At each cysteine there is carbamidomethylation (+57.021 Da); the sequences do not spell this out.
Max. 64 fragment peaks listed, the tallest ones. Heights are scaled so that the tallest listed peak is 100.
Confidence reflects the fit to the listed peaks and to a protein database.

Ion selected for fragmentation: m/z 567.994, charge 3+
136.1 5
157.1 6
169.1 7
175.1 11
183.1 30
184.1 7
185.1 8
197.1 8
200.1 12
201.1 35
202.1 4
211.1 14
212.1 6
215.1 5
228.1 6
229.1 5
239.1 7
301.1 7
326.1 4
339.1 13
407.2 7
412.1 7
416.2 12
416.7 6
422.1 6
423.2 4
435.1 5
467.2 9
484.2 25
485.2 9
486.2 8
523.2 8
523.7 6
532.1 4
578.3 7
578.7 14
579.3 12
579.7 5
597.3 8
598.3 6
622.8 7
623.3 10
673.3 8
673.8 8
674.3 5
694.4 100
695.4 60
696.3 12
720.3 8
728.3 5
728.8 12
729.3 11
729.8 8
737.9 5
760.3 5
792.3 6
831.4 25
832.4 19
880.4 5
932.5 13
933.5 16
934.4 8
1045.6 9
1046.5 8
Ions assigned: 157.1 -> y1-H2O, 175.1 -> y1, 201.1 -> a2, 211.1 -> b2-H2O, 339.1 -> b3-H2O, 416.2 -> y7++, 467.2 -> y4-NH3 or y8++, 484.2 -> y4, 485.2 -> y4 isotope, 523.2 -> y9++, 578.7 -> y10-NH3++ or y10-H2O++, 597.3 -> y5, 623.3 -> y11++, 673.8 -> y12++, 694.4 -> y6, 728.8 -> y13-NH3++ or y13-H2O++, 831.4 -> y7, 932.5 -> y8, 1045.6 -> y9
Call: EVQTAQLTHPLPVLR 0.99
Elemental formula: C76H128N22O22
Theoretical neutral mass: 1700.9574 Da
Backbone bonds with an ion: 9 of 14
From protein: Peptidase M48, Ste24p (Tery_1907, Q114B2)
Location: 240-254
Measured neutral mass: 1700.960 Da
Residues whose order the peaks leave open: E1-Q3, A5-Q6, P12-L14

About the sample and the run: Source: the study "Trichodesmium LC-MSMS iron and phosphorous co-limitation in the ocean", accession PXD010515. Sample species: Trichodesmium erythraeum IMS101. For digestion, trypsin was used. The experiment used Orbitrap Fusion as its mass spectrometer. Low-resolution MS/MS; allow 0.5 m/z on fragment masses.